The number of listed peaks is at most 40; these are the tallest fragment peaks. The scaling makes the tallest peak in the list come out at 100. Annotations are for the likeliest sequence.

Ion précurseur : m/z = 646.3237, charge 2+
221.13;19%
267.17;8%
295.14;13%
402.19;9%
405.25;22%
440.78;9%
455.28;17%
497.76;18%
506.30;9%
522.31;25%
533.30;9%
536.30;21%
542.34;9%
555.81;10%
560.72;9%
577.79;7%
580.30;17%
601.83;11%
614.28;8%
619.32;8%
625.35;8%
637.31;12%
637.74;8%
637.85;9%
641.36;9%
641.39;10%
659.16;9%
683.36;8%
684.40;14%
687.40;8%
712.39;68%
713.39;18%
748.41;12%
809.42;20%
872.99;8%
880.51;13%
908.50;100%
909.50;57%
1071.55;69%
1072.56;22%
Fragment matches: [(221.13, "y2"), (405.25, "b9++"), (536.30, "b11++"), (580.30, "y5"), (601.83, "b12++ or y12-H2O++"), (637.31, "p-H2O++"), (641.39, "b7"), (684.40, "a8"), (712.39, "b8"), (713.39, "b8 13C"), (809.42, "b9"), (880.51, "a10"), (908.50, "b10"), (909.50, "b10 13C"), (1071.55, "b11"), (1072.56, "b11 13C")]
Interpretation: AERVGAGAPVYMA
Certainty: 0.99
Next best: -
Mods: none; Molecular formula: C56H90N16O17S; Theoretical neutral mass: 1290.6391 Da; Error: -4.8 ppm; Matched intensity: 67%; Cleavages seen: 5 of 12; Residues the ladder does not order: A1-G7, M12-A13

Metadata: The sample analysed here came from Homo sapiens. Recorded for this sample: material: neural retina; clinical group: healthy (no visual impairment). Protein cleavage by chymotrypsin. Acquired on timsTOF Pro 2. Fragment m/z values are accurate only to about 0.5.